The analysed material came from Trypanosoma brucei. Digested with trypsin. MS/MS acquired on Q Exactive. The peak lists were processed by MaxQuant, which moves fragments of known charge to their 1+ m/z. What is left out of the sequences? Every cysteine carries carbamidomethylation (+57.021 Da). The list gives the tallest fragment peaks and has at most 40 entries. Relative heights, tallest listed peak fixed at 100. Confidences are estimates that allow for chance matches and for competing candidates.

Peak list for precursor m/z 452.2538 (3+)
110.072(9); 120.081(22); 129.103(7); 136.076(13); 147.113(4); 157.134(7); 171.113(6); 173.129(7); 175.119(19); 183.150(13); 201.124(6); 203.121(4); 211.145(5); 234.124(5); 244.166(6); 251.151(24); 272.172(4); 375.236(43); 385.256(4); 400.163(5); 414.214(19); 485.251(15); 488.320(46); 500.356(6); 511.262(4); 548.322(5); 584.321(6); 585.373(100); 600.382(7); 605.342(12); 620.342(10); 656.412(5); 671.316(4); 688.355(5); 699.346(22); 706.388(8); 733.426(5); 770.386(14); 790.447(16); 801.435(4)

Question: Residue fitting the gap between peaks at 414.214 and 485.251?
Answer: The two peaks differ by 71.037; this matches alanine (A), residue mass 71.037.

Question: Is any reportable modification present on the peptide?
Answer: No.

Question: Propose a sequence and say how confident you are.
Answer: LHYAVDAPLSIR (high)

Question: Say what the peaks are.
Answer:
585.373 → y5
488.320 → y4
375.236 → y3
251.151 → b2
699.346 → b6
414.214 → b3
175.119 → y1
485.251 → b4
770.386 → b7
183.150 → internal PL-CO
136.076 → Y immonium
110.072 → H immonium
173.129 → internal LS-CO
201.124 → internal LS
584.321 → b5
171.113 → internal AV
234.124 → b4-H2O²⁺
211.145 → internal PL
656.412 → y6

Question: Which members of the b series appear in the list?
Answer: b2, b3, b4, b5, b6 and b7.

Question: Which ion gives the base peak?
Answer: m/z 585.373 is y5: the last 5 residues (PLSIR), charge 1+.

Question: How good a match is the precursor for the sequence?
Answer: A theoretical m/z of 452.2541 puts the error at -0.7 ppm.